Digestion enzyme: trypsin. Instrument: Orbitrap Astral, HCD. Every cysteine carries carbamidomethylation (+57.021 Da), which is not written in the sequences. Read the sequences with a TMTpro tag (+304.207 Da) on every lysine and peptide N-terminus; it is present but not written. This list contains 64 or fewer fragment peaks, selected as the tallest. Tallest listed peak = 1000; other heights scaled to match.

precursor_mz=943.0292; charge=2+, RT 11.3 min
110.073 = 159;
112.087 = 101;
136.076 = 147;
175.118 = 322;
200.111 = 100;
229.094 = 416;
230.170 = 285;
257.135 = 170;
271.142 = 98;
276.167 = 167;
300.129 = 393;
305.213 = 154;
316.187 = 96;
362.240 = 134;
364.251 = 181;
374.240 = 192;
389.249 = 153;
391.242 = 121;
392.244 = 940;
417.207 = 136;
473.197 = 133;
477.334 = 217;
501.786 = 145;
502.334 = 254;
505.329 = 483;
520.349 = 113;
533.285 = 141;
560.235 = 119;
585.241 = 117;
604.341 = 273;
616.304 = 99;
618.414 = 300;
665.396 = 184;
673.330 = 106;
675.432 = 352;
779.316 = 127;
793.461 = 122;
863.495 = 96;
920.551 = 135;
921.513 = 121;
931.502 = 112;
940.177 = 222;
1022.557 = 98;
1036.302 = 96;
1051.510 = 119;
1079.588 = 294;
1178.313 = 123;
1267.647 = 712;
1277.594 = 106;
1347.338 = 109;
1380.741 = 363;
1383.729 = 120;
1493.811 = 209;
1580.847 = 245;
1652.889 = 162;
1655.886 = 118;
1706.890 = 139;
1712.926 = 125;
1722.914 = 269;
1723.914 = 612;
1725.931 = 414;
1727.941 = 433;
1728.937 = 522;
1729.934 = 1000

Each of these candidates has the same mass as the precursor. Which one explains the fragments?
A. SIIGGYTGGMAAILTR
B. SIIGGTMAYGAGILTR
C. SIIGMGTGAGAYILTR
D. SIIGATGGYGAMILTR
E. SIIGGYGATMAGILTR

SIIGMGTGAGAYILTR, candidate C. Ion matches (b and y): 12 for A, 13 for B, 18 for C, 12 for D and 12 for E.

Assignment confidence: 99%
Ions assigned: 392.244 b1; 1267.647 y13; 505.329 b2; 1380.741 y14; 675.432 b4; 175.118 y1; 618.414 b3; 1079.588 y11; 502.334 y4; 477.334 a2; 1493.811 y15; 665.396 y5; 364.251 a1; 276.167 y2; 305.213 tag ion; 389.249 y3; 136.076 immonium Y; 793.461 y7; 921.513 y9; 1383.729 b12; 112.087 immonium R-NH3; 1022.557 y10; 863.495 b6